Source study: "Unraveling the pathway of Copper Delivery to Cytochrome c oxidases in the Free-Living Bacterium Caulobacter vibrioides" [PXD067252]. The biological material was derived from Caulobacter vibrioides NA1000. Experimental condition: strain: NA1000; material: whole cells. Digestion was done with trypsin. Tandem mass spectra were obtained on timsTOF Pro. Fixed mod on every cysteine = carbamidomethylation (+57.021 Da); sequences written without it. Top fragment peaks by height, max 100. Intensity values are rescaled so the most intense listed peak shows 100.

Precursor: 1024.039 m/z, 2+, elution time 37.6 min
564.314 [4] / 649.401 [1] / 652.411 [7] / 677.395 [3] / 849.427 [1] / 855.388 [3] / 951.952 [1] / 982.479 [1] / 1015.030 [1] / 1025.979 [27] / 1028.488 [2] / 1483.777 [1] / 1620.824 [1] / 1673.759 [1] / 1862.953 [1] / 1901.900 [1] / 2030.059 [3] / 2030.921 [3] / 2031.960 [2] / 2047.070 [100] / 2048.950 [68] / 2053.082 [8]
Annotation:
2047.070  precursor
652.411  y6
564.314  b5
677.395  b6
1862.953  y16
1015.030  precursor-H2O^2
1620.824  y14
1483.777  y13
649.401  a6
Top candidate: AILEHIEETETEPPLLGR
Est. probability: 90%
Other candidates: nothing close
PTMs: none
Monoisotopic mass: 2046.0633 Da
Share of listed intensity explained: 50%
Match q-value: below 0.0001
Precursor neutral mass: 2046.063 Da
Residues the ladder does not order: A1-I2, L3-E4, E7-E12, P13-R18